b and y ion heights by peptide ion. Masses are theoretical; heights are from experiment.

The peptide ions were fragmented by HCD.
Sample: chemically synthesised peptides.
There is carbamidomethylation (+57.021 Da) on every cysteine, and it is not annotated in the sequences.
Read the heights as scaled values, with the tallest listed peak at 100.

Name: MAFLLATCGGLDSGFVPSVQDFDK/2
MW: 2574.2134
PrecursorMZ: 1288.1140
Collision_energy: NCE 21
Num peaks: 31
262.14 3 y2
350.15 2 b3
463.24 4 b4
524.24 6 y4
576.32 5 b5
647.36 6 b6
652.29 11 y5
748.41 3 b7
751.36 3 y6
838.39 2 y7
908.44 2 b8
935.45 100 y8
965.46 3 b9
1022.48 3 b10
1034.52 15 y9
1057.00 2 y20^2
1135.56 5 b11
1181.58 3 y10
1238.61 5 y11
1250.59 5 b12
1325.64 5 y12
1337.62 3 b13
1394.64 3 b14
1440.66 8 y13
1541.71 9 b15
1610.77 2 y15
1640.78 32 b16
1667.79 10 y16
1827.82 3 y17
1928.87 5 y18
1999.91 3 y19

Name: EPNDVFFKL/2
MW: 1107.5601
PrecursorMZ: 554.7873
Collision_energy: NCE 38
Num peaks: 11
132.10 20 y1
227.10 2 b2
260.20 100 y2
327.20 1 y5^2
407.27 30 y3
456.17 2 b4
554.33 27 y4
555.24 2 b5
653.40 7 y5
768.43 3 y6
882.47 6 y7

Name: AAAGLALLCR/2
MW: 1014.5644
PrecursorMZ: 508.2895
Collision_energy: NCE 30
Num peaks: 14
143.08 43 b2
175.12 43 y1
214.12 13 b3
271.14 23 b4
335.15 12 y2
384.22 15 b5
448.23 34 y3
455.26 7 b6
561.32 55 y4
632.35 100 y5
745.44 19 y6
802.46 51 y7
841.46 7 b9
873.50 35 y8

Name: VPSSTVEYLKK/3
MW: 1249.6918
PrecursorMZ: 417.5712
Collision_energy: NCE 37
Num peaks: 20
147.11 44 y1
194.65 2 y3^2
197.13 16 b2
275.21 100 y2
276.18 9 y4^2
284.16 7 b3
371.19 5 b4
388.29 50 y3
390.24 3 y6^2
440.76 5 y7^2
472.24 19 b5
484.28 4 y8^2
527.79 4 y9^2
551.36 61 y4
571.31 2 b6
680.40 52 y5
779.47 21 y6
880.51 12 y7
967.55 12 y8
1054.58 18 y9

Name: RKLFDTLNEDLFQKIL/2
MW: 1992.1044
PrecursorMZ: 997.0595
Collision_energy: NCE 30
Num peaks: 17
245.19 5 y2
285.20 6 b2
373.28 23 y3
398.29 6 b3
494.78 8 b8^2
545.36 7 b4
559.30 9 b9^2
616.82 100 b10^2
660.38 57 b5
673.36 19 b11^2
746.89 8 b12^2
761.43 9 b6
810.92 6 b13^2
874.51 17 b7
874.97 6 b14^2
931.51 15 b15^2
988.56 12 b8

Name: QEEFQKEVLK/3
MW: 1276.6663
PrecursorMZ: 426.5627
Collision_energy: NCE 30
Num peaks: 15
147.11 100 y1
258.11 2 b2
260.20 50 y2
308.71 15 y5^2
359.27 28 y3
372.73 8 y6^2
387.15 8 b3
446.27 60 y7^2
488.31 50 y4
510.79 28 y8^2
534.22 7 b4
575.31 10 y9^2
616.40 57 y5
744.46 17 y6
891.53 7 y7

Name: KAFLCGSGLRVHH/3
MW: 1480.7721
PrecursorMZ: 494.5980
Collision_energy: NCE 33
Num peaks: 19
156.08 100 y1
200.14 5 b2
293.14 4 y2
347.21 3 b3
392.20 1 y3
431.74 3 y8^2
460.29 2 b4
511.75 17 y9^2
545.79 4 b10^2
548.31 2 y4
568.29 12 y10^2
641.83 11 y11^2
663.86 7 b12^2
677.34 11 b6
718.41 4 y6
805.44 3 y7
862.46 10 y8
1022.49 10 y9
1135.58 2 y10

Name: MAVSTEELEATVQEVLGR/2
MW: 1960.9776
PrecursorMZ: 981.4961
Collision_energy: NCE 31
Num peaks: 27
175.12 9 y1
203.08 70 b2
232.14 38 y2
302.15 32 b3
345.22 31 y3
389.19 9 b4
444.29 19 y4
490.23 3 b5
573.34 20 y5
619.28 6 b6
701.39 45 y6
748.32 11 b7
800.46 35 y7
861.40 9 b8
901.51 65 y8
972.55 94 y9
990.44 6 b9
1061.48 3 b10
1101.59 100 y10
1162.53 1 b11
1214.67 61 y11
1343.72 53 y12
1472.76 33 y13
1518.70 1 b14
1573.81 26 y14
1660.84 34 y15
1759.91 2 y16

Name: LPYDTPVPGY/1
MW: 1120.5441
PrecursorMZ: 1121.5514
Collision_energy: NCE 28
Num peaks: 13
211.14 5 b2
336.16 80 y3
374.21 5 b3
435.22 1 y4
489.23 15 b4
532.28 20 y5
590.28 46 b5
633.32 7 y6
687.33 12 b6
786.40 100 b7
883.46 2 b8
940.48 5 b9
1008.47 6 y9

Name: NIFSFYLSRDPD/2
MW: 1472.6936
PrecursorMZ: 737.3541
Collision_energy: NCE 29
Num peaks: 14
228.13 89 b2
231.10 43 y2
346.12 9 y3
375.20 32 b3
462.23 11 b4
502.23 13 y4
589.26 46 y5
702.34 43 y6
865.41 62 y7
1012.47 46 y8
1099.51 73 y9
1128.58 15 b9
1243.61 25 b10
1246.57 100 y10

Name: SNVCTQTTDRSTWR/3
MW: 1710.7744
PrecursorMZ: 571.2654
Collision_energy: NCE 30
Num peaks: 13
175.12 4 y1
202.08 42 b2
301.15 13 b3
353.19 6 y5^2
461.23 2 y7^2
511.75 8 y8^2
549.28 2 y4
575.78 11 y9^2
626.31 62 y10^2
705.38 3 y5
706.32 100 y11^2
755.86 60 y12^2
812.88 2 y13^2

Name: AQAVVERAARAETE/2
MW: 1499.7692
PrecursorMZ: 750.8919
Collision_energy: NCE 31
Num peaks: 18
148.06 14 y1
200.10 73 b2
249.11 27 y2
271.14 78 b3
370.21 24 b4
452.24 57 y8^2
469.28 11 b5
526.80 49 b10^2
562.32 16 b11^2
598.32 11 b6
605.29 16 y5
626.84 100 b12^2
651.34 14 y12^2
676.33 14 y6
677.37 30 b13^2
715.37 30 y13^2
747.36 32 y7
896.49 11 b9

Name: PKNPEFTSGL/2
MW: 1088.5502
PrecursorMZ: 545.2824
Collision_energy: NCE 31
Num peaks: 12
132.10 74 y1
189.12 100 y2
226.15 42 b2
276.16 52 y3
340.20 40 b3
479.74 13 b9^2
566.29 27 b5
713.36 31 b6
750.37 18 y7
814.41 36 b7
901.44 26 b8
958.46 34 b9